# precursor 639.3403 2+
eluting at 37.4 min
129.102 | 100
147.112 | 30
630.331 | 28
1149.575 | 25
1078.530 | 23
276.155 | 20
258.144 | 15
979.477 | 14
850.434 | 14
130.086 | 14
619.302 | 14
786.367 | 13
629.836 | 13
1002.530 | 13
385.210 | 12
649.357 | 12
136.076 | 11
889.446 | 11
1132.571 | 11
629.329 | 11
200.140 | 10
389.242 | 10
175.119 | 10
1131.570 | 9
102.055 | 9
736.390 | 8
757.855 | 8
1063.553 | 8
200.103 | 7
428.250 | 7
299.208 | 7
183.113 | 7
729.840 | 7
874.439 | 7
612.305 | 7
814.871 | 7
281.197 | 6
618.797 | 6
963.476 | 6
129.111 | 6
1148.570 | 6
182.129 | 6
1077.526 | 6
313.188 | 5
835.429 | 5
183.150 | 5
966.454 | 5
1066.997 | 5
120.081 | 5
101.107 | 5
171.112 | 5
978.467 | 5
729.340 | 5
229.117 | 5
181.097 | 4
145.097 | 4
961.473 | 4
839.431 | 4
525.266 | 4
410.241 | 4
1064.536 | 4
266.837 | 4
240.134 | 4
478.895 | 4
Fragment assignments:
y1 +K	147.112
y2 +E	276.155
y3 +L	389.242
y5 +P(ox)F	649.357
y6 +S	736.390
y7 +N	850.434
y8 +E	979.477
y9 +V	1078.530
y10 +A	1149.575
b2 +KA	200.140
b3 +V	299.208
b4 +E	428.250
b6 +NS	629.329
b8 +P(ox)F	889.446
b9 +L	1002.530
b10 +E	1131.570
y1-18	129.102
y1-17	130.086
y2-18	258.144
y8-18	961.473
y10-17	1132.571
b2-18	182.129
b2-17	183.113
b3-18	281.197
b4-18	410.241
b5-17	525.266
b6-17	612.305
a1	101.107
prec-18(2+)	630.331
internal-AV	171.112
internal-VE	229.117
E immonium	102.055
F immonium	120.081
Assignment: KAVENSP(ox)FLEK, moderate
Observed mass: 1276.666 Da

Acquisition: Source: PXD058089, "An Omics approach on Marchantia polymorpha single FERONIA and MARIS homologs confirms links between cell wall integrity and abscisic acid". Biological source: Marchantia polymorpha. Sample conditions: run type: fraction series; material: thallus with rhizoids; pooled conditions: Tak-1, Tak-2, Mpfer-1, Mpmri-1; extract: strong cation exchange fractionation; fraction: SCX fraction 8. Digested with trypsin. The mass spectrometer used was Q Exactive Plus, with HCD as the fragmentation method.